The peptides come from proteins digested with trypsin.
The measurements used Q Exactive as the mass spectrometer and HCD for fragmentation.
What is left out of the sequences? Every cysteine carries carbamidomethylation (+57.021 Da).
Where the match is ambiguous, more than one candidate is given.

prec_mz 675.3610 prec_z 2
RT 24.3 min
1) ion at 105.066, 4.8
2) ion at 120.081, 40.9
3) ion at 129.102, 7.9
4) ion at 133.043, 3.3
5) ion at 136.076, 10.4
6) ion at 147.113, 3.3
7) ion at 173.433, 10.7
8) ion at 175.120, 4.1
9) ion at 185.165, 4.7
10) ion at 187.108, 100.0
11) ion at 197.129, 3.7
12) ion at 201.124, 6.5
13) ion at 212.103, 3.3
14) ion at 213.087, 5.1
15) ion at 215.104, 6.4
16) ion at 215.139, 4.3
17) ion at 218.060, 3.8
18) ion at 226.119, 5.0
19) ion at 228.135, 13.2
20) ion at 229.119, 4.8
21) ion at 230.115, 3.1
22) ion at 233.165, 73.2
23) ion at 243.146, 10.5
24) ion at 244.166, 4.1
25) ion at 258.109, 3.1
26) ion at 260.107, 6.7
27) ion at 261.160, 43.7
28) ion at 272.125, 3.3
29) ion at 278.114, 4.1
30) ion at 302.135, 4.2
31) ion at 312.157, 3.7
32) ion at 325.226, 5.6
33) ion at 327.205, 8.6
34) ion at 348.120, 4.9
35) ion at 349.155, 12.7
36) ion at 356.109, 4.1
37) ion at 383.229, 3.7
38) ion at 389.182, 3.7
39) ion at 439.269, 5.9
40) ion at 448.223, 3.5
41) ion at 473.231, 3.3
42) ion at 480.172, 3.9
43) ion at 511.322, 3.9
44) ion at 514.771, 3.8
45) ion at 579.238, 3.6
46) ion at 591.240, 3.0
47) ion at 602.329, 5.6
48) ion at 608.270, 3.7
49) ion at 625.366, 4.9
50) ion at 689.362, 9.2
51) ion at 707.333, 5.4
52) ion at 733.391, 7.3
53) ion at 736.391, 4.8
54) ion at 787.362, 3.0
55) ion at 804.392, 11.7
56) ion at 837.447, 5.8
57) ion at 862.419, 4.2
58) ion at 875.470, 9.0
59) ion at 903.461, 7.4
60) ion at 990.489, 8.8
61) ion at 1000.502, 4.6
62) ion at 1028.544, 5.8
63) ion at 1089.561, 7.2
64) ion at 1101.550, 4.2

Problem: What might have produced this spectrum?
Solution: FLVDSYNKPVPA (near certain, 99%)

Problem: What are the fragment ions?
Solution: imm F 120.081 | imm Y 136.076 | y2 187.108 | internal PV 197.129 | internal VD 215.104 | a2 233.165 | b2-H2O 243.146 | b2 261.160 | internal YN 278.114 | internal VDS 302.135 | internal KPV 325.226 | y4 383.229 | internal NKPV 439.269 | internal DSYN 480.172 | y5 511.322 | y6 625.366 | b6-H2O 707.333 | y8 875.470 | y9 990.489 | y10 1089.561

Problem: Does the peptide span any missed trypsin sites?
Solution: Zero missed sites.